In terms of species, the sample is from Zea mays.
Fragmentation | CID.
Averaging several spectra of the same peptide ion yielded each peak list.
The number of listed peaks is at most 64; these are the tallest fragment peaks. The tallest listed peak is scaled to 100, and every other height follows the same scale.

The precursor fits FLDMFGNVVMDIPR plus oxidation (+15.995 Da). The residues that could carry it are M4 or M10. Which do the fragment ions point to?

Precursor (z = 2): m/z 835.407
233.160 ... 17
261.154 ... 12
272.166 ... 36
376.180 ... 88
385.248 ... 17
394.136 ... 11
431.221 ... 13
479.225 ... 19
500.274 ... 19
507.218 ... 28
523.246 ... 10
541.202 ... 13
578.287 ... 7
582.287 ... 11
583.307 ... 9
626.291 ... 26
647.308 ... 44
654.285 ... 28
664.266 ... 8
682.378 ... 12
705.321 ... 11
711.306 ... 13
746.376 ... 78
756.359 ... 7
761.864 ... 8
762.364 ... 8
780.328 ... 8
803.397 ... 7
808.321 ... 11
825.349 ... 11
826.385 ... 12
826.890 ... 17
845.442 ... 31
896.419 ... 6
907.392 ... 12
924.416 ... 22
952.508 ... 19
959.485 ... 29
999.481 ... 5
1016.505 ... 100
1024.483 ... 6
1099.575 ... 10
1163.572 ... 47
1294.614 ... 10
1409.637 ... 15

The site is M10, that is, FLDMFGNVVM(+15.99)DIPR. Judged by y6 at 746.376, y9 at 1016.505 and y10 at 1163.572, the fit is to M10 and not to M4.

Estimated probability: 0.99
Matched peaks:
1016.505 y9
376.180 b3
746.376 y6
1163.572 y10
647.308 y5
272.166 y2
845.442 y7
959.485 y8
654.285 b5
507.218 b4
626.291 a5
924.416 b8
500.274 y4
952.508 y9-CH4SO
479.225 a4
233.160 a2
826.890 precursor-NH3++
385.248 y3
1409.637 y12
711.306 b6
907.392 b8-NH3
261.154 b2
682.378 y6-CH4SO
826.385 precursor-H2O++
808.321 b7-NH3
394.136 internal DMF
582.287 y10++
705.321 y12++
825.349 b7
1099.575 y10-CH4SO
1294.614 y11
583.307 y5-CH4SO
762.364 y13++ 13C
761.864 y13++
803.397 precursor-CH4SO++
896.419 a8
999.481 y9-NH3